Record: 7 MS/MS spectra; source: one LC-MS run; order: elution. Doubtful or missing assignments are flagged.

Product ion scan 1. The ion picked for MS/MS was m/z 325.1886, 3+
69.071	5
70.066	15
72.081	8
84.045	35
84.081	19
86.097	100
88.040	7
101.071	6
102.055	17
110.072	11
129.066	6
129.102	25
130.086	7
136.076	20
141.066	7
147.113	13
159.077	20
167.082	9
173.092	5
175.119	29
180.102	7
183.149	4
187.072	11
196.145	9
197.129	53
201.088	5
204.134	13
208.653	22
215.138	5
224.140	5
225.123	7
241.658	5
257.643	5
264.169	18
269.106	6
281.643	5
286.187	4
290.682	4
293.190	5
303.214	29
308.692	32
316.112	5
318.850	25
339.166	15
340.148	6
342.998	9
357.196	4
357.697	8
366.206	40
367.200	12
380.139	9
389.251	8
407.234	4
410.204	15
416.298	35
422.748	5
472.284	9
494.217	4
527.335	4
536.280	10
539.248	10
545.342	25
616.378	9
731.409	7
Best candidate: QLDAELKR at M+1
Reliability: firm
Modified residues: none; Calculated monoisotopic mass: 971.5400 Da; Backbone bonds with an ion: 7 of 7; Stretches of unproven order: none
Annotation:
69.071	5	?
70.066	15	?
72.081	8	?
84.045	35	immonium E-H2O
84.081	19	immonium K-NH3
86.097	100	immonium L/I
88.040	7	immonium D
101.071	6	a1
102.055	17	immonium E
110.072	11	?
129.066	6	?
129.102	25	?
130.086	7	?
136.076	20	?
141.066	7	?
147.113	13	?
159.077	20	int(DA-CO)
167.082	9	?
173.092	5	int(AE-CO)
175.119	29	y1
180.102	7	?
183.149	4	?
187.072	11	int(DA)
196.145	9	?
197.129	53	?
201.088	5	int(AE)
204.134	13	?
208.653	22	y3²⁺
215.138	5	?
224.140	5	b2-H2O
225.123	7	b2-NH3
241.658	5	?
257.643	5	?
264.169	18	y4-H2O²⁺
269.106	6	?
281.643	5	?
286.187	4	y2-NH3
290.682	4	?
293.190	5	?
303.214	29	y2
308.692	32	y5²⁺
316.112	5	int(DAE)
318.850	25	parent-H2O³⁺
339.166	15	b3-H2O
340.148	6	b3-NH3
342.998	9	?
357.196	4	?
357.697	8	y6-NH3²⁺
366.206	40	y6²⁺
367.200	12	?
380.139	9	?
389.251	8	?
407.234	4	?
410.204	15	b4-H2O
416.298	35	y3
422.748	5	y7²⁺
472.284	9	?
494.217	4	?
527.335	4	y4-H2O
536.280	10	?
539.248	10	b5-H2O
545.342	25	y4
616.378	9	y5
731.409	7	y6

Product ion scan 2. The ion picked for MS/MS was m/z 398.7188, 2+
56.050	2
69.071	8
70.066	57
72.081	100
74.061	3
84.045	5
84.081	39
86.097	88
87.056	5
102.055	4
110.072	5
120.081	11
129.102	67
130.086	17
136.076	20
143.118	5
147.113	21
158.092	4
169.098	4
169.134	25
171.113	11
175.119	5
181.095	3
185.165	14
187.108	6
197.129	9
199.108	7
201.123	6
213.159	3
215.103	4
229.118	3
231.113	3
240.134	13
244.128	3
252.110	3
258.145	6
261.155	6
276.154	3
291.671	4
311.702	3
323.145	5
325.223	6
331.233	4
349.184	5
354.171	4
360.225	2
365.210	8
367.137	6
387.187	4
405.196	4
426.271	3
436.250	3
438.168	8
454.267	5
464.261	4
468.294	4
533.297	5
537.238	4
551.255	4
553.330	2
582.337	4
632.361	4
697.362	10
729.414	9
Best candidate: VDNHALK
Reliability: good
Modified residues: none; Calculated monoisotopic mass: 795.4239 Da; Backbone bonds with an ion: 6 of 6; Stretches of unproven order: none
Annotation:
56.050	2	?
69.071	8	?
70.066	57	?
72.081	100	immonium V
74.061	3	?
84.045	5	?
84.081	39	immonium K-NH3
86.097	88	immonium L/I
87.056	5	immonium N
102.055	4	?
110.072	5	immonium H
120.081	11	?
129.102	67	y1-H2O
130.086	17	y1-NH3
136.076	20	?
143.118	5	?
147.113	21	y1
158.092	4	?
169.098	4	?
169.134	25	?
171.113	11	?
175.119	5	?
181.095	3	?
185.165	14	?
187.108	6	a2
197.129	9	?
199.108	7	?
201.123	6	?
213.159	3	?
215.103	4	b2
229.118	3	?
231.113	3	?
240.134	13	?
244.128	3	?
252.110	3	?
258.145	6	?
261.155	6	?
276.154	3	?
291.671	4	y5²⁺
311.702	3	?
323.145	5	int(NHA)
325.223	6	?
331.233	4	y3
349.184	5	y6²⁺
354.171	4	?
360.225	2	?
365.210	8	?
367.137	6	int(DNH)
387.187	4	?
405.196	4	?
426.271	3	?
436.250	3	?
438.168	8	?
454.267	5	?
464.261	4	?
468.294	4	y4
533.297	5	?
537.238	4	b5
551.255	4	?
553.330	2	?
582.337	4	y5
632.361	4	?
697.362	10	y6
729.414	9	?

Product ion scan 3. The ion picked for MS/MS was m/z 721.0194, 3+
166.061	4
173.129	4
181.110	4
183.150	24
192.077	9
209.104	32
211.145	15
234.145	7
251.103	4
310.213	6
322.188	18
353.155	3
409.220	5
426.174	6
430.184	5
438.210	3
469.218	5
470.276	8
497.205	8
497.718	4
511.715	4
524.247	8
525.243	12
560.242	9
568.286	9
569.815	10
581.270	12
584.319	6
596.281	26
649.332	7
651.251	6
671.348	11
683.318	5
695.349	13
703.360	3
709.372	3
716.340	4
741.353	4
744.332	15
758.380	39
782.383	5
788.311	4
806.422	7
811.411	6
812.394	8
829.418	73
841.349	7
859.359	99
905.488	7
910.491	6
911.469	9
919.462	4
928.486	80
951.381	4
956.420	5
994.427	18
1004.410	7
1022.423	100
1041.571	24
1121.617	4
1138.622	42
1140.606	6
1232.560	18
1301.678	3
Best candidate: AHLSDGYDYPIVASSNHVSK at M+1
Reliability: firm
Modified residues: none; Calculated monoisotopic mass: 2159.0283 Da; Backbone bonds with an ion: 16 of 19; Stretches of unproven order: A1-H2, H17-V18, S19-K20
Annotation:
166.061	4	?
173.129	4	?
181.110	4	a2
183.150	24	int(PI-CO)
192.077	9	?
209.104	32	b2
211.145	15	int(PI)
234.145	7	y2
251.103	4	?
310.213	6	int(PIV)
322.188	18	b3
353.155	3	?
409.220	5	b4
426.174	6	int(SSNH)
430.184	5	b8²⁺
438.210	3	int(SNHV)
469.218	5	?
470.276	8	y4
497.205	8	?
497.718	4	?
511.715	4	b9²⁺
524.247	8	b5
525.243	12	?
560.242	9	b10²⁺
568.286	9	?
569.815	10	y11²⁺
581.270	12	b6
584.319	6	y5
596.281	26	?
649.332	7	?
651.251	6	?
671.348	11	y6
683.318	5	?
695.349	13	?
703.360	3	?
709.372	3	?
716.340	4	a7
741.353	4	y7-NH3
744.332	15	b7
758.380	39	y7
782.383	5	?
788.311	4	?
806.422	7	?
811.411	6	y8-H2O
812.394	8	y8-NH3
829.418	73	y8
841.349	7	b8-H2O
859.359	99	b8
905.488	7	?
910.491	6	?
911.469	9	?
919.462	4	?
928.486	80	y9
951.381	4	?
956.420	5	?
994.427	18	a9
1004.410	7	b9-H2O
1022.423	100	b9
1041.571	24	y10
1121.617	4	?
1138.622	42	y11
1140.606	6	?
1232.560	18	b11
1301.678	3	y12

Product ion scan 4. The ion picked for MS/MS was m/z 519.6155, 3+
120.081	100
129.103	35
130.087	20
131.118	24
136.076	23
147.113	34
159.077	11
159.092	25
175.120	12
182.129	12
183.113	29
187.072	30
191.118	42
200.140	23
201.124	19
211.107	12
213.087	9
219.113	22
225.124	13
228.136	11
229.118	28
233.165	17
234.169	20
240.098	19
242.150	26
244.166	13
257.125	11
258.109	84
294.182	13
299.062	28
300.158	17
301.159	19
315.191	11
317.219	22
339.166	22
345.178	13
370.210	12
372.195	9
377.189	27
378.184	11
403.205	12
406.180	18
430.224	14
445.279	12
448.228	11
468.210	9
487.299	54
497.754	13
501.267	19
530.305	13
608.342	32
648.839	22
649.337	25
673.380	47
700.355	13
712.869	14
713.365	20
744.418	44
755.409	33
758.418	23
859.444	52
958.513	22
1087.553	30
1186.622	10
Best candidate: IQQVEVDAWSRPK at M+1
Reliability: firm
Modified residues: none; Calculated monoisotopic mass: 1554.8154 Da; Backbone bonds with an ion: 10 of 12; Stretches of unproven order: I1-Q2, S10-R11
Annotation:
120.081	100	?
129.103	35	y1-H2O
130.087	20	y1-NH3
131.118	24	?
136.076	23	?
147.113	34	y1
159.077	11	?
159.092	25	immonium W
175.120	12	?
182.129	12	?
183.113	29	?
187.072	30	?
191.118	42	?
200.140	23	?
201.124	19	?
211.107	12	?
213.087	9	?
219.113	22	?
225.124	13	b2-NH3
228.136	11	?
229.118	28	?
233.165	17	?
234.169	20	?
240.098	19	?
242.150	26	b2
244.166	13	y2
257.125	11	?
258.109	84	?
294.182	13	?
299.062	28	?
300.158	17	?
301.159	19	?
315.191	11	?
317.219	22	?
339.166	22	?
345.178	13	?
370.210	12	b3
372.195	9	?
377.189	27	?
378.184	11	?
403.205	12	?
406.180	18	?
430.224	14	y7²⁺
445.279	12	?
448.228	11	?
468.210	9	?
487.299	54	y4
497.754	13	?
501.267	19	?
530.305	13	?
608.342	32	?
648.839	22	y11-H2O²⁺
649.337	25	y11-NH3²⁺
673.380	47	y5
700.355	13	?
712.869	14	y12-H2O²⁺
713.365	20	y12-NH3²⁺
744.418	44	y6
755.409	33	?
758.418	23	?
859.444	52	y7
958.513	22	y8
1087.553	30	y9
1186.622	10	y10

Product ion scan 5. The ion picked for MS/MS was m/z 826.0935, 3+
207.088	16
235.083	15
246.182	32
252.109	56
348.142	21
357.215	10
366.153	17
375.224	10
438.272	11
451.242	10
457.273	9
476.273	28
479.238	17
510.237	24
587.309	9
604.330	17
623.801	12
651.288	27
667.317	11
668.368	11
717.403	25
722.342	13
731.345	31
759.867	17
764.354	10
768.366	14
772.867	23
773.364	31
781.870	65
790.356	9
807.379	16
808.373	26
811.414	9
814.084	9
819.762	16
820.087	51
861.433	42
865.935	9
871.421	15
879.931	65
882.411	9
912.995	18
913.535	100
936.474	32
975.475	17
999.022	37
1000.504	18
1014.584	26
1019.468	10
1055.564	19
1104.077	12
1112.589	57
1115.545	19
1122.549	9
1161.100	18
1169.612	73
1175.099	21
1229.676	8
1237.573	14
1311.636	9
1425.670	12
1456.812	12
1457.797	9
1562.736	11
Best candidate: HNNIGDRPDLNSQTPVLQTEVK at M+1
Reliability: firm
Modified residues: none; Calculated monoisotopic mass: 2474.2514 Da; Backbone bonds with an ion: 15 of 21; Stretches of unproven order: G5-D6, R7-D9, L10-N11, P15-V16, V21-K22
Annotation:
207.088	16	?
235.083	15	b2-NH3
246.182	32	y2
252.109	56	b2
348.142	21	b3-H2O
357.215	10	y3-H2O
366.153	17	b3
375.224	10	y3
438.272	11	int(PVLQ)
451.242	10	a4
457.273	9	y8²⁺
476.273	28	y4
479.238	17	b4
510.237	24	b9²⁺
587.309	9	y5-NH3
604.330	17	y5
623.801	12	b11²⁺
651.288	27	b6
667.317	11	b12²⁺
668.368	11	?
717.403	25	?
722.342	13	b13-H2O²⁺
731.345	31	b13²⁺
759.867	17	?
764.354	10	?
768.366	14	?
772.867	23	b14-H2O²⁺
773.364	31	b14-NH3²⁺
781.870	65	b14²⁺
790.356	9	b7-NH3
807.379	16	?
808.373	26	?
811.414	9	?
814.084	9	?
819.762	16	parent-H2O³⁺
820.087	51	parent-NH3³⁺
861.433	42	?
865.935	9	?
871.421	15	b16-NH3²⁺
879.931	65	b16²⁺
882.411	9	?
912.995	18	y16²⁺
913.535	100	y8
936.474	32	b17²⁺
975.475	17	?
999.022	37	y18²⁺
1000.504	18	b18²⁺
1014.584	26	y9
1019.468	10	b9
1055.564	19	y19²⁺
1104.077	12	y20-NH3²⁺
1112.589	57	y20²⁺
1115.545	19	b20²⁺
1122.549	9	?
1161.100	18	y21-NH3²⁺
1169.612	73	y21²⁺
1175.099	21	?
1229.676	8	y11
1237.573	14	?
1311.636	9	?
1425.670	12	?
1456.812	12	y13
1457.797	9	?
1562.736	11	b14

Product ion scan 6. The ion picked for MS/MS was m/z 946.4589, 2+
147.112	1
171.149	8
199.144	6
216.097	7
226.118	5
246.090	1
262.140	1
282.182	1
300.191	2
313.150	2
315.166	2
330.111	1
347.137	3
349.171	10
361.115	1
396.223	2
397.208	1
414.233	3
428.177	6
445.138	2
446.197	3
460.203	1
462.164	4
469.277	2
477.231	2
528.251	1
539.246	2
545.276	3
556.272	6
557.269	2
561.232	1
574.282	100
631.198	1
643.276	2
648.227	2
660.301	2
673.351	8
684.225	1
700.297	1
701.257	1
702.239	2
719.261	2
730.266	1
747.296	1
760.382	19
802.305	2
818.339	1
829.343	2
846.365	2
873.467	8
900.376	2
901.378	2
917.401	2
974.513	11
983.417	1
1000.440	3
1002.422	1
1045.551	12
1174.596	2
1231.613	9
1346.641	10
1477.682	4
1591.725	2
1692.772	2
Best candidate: VVTNMDGEATISVPQSDK at M+1
Reliability: firm
Modified residues: none; Calculated monoisotopic mass: 1889.9041 Da; Backbone bonds with an ion: 16 of 17; Stretches of unproven order: none
Annotation:
147.112	1	y1
171.149	8	a2
199.144	6	b2
216.097	7	int(TN)
226.118	5	int(PQ)
246.090	1	int(NM)
262.140	1	y2
282.182	1	b3-H2O
300.191	2	b3
313.150	2	int(PQS)
315.166	2	int(VTN)
330.111	1	?
347.137	3	int(TNM)
349.171	10	y3
361.115	1	int(NMD)
396.223	2	b4-H2O
397.208	1	b4-NH3
414.233	3	b4
428.177	6	int(PQSD)
445.138	2	?
446.197	3	?
460.203	1	y4-NH3
462.164	4	int(TNMD)
469.277	2	?
477.231	2	y4
528.251	1	b5-NH3
539.246	2	?
545.276	3	b5
556.272	6	y5-H2O
557.269	2	?
561.232	1	?
574.282	100	y5
631.198	1	?
643.276	2	b6-NH3
648.227	2	?
660.301	2	b6
673.351	8	y6
684.225	1	?
700.297	1	b7-NH3
701.257	1	?
702.239	2	?
719.261	2	?
730.266	1	?
747.296	1	?
760.382	19	y7
802.305	2	?
818.339	1	?
829.343	2	b8-NH3
846.365	2	b8
873.467	8	y8
900.376	2	b9-NH3
901.378	2	b9-NH3 13C
917.401	2	b9
974.513	11	y9
983.417	1	?
1000.440	3	b10-H2O
1002.422	1	?
1045.551	12	y10
1174.596	2	y11
1231.613	9	y12
1346.641	10	y13
1477.682	4	y14
1591.725	2	y15
1692.772	2	y16

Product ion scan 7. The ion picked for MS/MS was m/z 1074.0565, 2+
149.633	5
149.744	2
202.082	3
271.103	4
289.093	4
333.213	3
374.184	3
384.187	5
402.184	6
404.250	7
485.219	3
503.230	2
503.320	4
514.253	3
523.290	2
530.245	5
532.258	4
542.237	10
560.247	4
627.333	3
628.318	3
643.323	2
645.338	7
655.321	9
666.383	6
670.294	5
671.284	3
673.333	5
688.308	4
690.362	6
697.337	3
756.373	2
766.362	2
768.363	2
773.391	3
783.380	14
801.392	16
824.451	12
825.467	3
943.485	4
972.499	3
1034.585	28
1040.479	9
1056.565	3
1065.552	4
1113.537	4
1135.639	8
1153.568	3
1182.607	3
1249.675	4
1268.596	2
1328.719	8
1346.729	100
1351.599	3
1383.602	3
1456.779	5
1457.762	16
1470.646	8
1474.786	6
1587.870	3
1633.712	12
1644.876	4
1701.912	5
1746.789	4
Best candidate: IGTC[+71.0371]GGLQPNTPIGTYVASVK
Reliability: fair
Annotation:
149.633	5	?
149.744	2	?
202.082	3	?
271.103	4	?
289.093	4	?
333.213	3	y3
374.184	3	?
384.187	5	?
402.184	6	?
404.250	7	y4
485.219	3	b5-H2O
503.230	2	b5
503.320	4	y5
514.253	3	?
523.290	2	int(PNTPI)
530.245	5	?
532.258	4	a6
542.237	10	b6-H2O
560.247	4	b6
627.333	3	?
628.318	3	?
643.323	2	?
645.338	7	a7
655.321	9	b7-H2O
666.383	6	y6
670.294	5	?
671.284	3	?
673.333	5	b7
688.308	4	?
690.362	6	?
697.337	3	?
756.373	2	?
766.362	2	?
768.363	2	?
773.391	3	a8
783.380	14	b8-H2O
801.392	16	b8
824.451	12	y8
825.467	3	?
943.485	4	?
972.499	3	?
1034.585	28	y10
1040.479	9	?
1056.565	3	?
1065.552	4	parent-NH3²⁺
1113.537	4	b11
1135.639	8	y11
1153.568	3	?
1182.607	3	?
1249.675	4	y12
1268.596	2	?
1328.719	8	y13-H2O
1346.729	100	y13
1351.599	3	?
1383.602	3	?
1456.779	5	y14-H2O
1457.762	16	y14-NH3
1470.646	8	?
1474.786	6	y14
1587.870	3	y15
1633.712	12	?
1644.876	4	?
1701.912	5	y17
1746.789	4	?

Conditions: Species: Segatella baroniae B14. The sample: strain: B14; material: cells; medium: M2-B. Peptides were produced with trypsin as the protease. Precursors were fragmented using HCD; instrument: Q Exactive HF.